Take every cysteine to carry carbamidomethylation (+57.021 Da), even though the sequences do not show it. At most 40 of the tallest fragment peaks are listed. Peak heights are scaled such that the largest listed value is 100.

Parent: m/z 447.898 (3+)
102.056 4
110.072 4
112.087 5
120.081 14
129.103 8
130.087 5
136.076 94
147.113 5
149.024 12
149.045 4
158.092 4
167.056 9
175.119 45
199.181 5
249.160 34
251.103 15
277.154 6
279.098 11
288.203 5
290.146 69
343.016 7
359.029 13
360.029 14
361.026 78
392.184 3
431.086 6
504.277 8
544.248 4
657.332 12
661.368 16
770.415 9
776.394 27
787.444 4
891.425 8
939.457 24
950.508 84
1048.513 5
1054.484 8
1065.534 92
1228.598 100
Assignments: 112.087: R-NH3 immonium; 136.076: Y immonium; 158.092: y1-NH3; 175.119: y1; 249.160: a2; 251.103: internal YD-CO; 277.154: b2; 279.098: internal YD; 290.146: y2; 392.184: b3; 544.248: y4-NH3; 657.332: y5-NH3; 770.415: y6-NH3; 787.444: y6; 950.508: y7; 1048.513: y8-NH3; 1065.534: y8; 1228.598: y9
Likeliest peptide: LYDYLLRDDR
Assignment confidence: confident
PTMs: none
Share of listed intensity explained: 68%
Taxon: Trypanosoma brucei
Measured neutral mass: 1340.672 Da
Order not fixed by the main ion series: L5-D8

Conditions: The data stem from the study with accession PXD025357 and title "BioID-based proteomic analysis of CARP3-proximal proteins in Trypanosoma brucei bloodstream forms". Species of origin: Trypanosoma brucei. Digested with trypsin. The peptides were measured on Q Exactive. Where isotope peaks gave a fragment's charge, it was converted to its singly charged m/z.